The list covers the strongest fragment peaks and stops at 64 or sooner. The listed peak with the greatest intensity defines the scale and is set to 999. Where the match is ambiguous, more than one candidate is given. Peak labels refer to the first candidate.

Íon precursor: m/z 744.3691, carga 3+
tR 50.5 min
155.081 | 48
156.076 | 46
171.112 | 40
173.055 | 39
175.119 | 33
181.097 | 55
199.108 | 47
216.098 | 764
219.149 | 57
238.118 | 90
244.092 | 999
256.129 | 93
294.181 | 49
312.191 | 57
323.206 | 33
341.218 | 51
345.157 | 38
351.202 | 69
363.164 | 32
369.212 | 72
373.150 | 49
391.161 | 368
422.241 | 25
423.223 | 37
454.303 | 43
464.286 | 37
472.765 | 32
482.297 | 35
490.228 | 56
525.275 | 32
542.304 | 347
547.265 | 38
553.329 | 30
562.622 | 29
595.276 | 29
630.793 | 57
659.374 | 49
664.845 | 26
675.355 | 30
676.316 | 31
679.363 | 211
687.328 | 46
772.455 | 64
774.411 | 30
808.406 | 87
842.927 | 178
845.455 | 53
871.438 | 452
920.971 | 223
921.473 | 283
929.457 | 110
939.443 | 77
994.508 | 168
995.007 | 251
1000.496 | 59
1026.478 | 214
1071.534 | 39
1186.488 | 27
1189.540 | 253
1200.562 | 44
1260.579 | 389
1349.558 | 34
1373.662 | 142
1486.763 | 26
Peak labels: {"y1 +R": 175.12, "y6": 542.30, "y7 +H": 679.36, "y8 +E": 808.41, "y9 +M": 939.44, "y10 +S": 1026.48, "y11 +Y": 1189.54, "y11^2": 595.28, "y12 +A": 1260.58, "y12^2": 630.79, "y13 +I": 1373.66, "y13^2": 687.33, "y16^2 +PTL": 842.93, "y17^2 +G": 871.44, "y18^2 +V": 920.97, "y19^2 +F": 994.51, "b1 +[Carbamidomethyl]-D": 173.06, "b2 +A": 244.09, "b3 +F": 391.16, "b4 +V": 490.23, "y6-17": 525.28, "b3-18": 373.15, "a2": 216.10, "a3": 363.16, "int. GP": 155.08, "int. PT-28": 171.11, "int. PT-18": 181.10, "int. PT": 199.11, "int. GPT-18": 238.12, "int. GPT": 256.13, "int. PTL-18": 294.18, "int. PTL": 312.19, "int. GPTL": 369.21, "int. PTLIAY": 659.37, "y18^2 13C": 921.47, "y19^2 13C": 995.01}
Matches:
* [Carbamidomethyl]-DAFVGPTLIAYSMEHPGAAAR - low, 55%
* D[Carbamidomethyl]AFVGPTLIAYSMEHPGAAAR - very low, 30%
Positional isomers that this scan does not fully resolve.

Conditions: Conditions of this sample: method: data-dependent acquisition. The digest was prepared with trypsin. The experiment used HCD for fragmentation.